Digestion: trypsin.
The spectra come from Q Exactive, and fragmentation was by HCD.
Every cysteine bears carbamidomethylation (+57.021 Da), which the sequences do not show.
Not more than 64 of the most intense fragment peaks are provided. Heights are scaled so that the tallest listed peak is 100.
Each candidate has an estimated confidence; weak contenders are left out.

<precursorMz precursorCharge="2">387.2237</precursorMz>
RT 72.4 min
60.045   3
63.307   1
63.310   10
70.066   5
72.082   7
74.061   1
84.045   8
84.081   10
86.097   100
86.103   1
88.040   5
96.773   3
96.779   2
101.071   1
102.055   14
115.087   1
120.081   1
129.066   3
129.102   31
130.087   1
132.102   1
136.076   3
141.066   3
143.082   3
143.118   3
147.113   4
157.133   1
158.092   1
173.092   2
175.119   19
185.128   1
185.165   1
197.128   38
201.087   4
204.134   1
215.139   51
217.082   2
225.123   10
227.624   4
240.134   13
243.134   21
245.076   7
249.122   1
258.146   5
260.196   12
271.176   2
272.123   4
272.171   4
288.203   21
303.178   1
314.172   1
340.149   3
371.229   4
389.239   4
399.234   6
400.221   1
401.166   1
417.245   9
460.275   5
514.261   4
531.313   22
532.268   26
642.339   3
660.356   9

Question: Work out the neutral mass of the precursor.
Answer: Result 772.433 Da; calc: (m/z − 1.00728) × 2.

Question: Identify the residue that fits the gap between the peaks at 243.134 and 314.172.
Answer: Gap of 71.038 observed, consistent with residue mass 71.037 for alanine (A).

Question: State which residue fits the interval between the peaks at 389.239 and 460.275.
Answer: Observed difference: 71.036. Matching residue: alanine (A). Residue mass: 71.037.

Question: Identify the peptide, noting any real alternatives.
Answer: LEAAEKL - almost certain

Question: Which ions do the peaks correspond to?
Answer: 84.045: Imm-E-18 | 84.081: Imm-K-17 | 86.097: Imm-L/I | 102.055: Imm-E | 115.087: AA-28 internal | 132.102: y1 | 143.082: AA internal | 173.092: EA-28 internal | 201.087: EA internal | 215.139: a2 | 225.123: b2-18 | 240.134: EK-18 internal | 243.134: b2 | 258.146: EK internal | 260.196: y2 | 272.123: EAA internal | 314.172: b3 | 371.229: y3-18 | 389.239: y3 | 400.221: AAEK internal | 401.166: EAAE internal | 460.275: y4 | 531.313: y5 | 642.339: b6 | 660.356: y6

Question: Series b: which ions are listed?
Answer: b2, b3 and b6.

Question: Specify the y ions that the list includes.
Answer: y1, y2, y3, y4, y5 and y6.

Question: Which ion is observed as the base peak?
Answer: The ion Imm-L/I gives the peak at m/z 86.097; it corresponds to the immonium ion of leucine or isoleucine.

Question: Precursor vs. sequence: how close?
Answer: The error is -0.3 ppm relative to the theoretical m/z of 387.2238.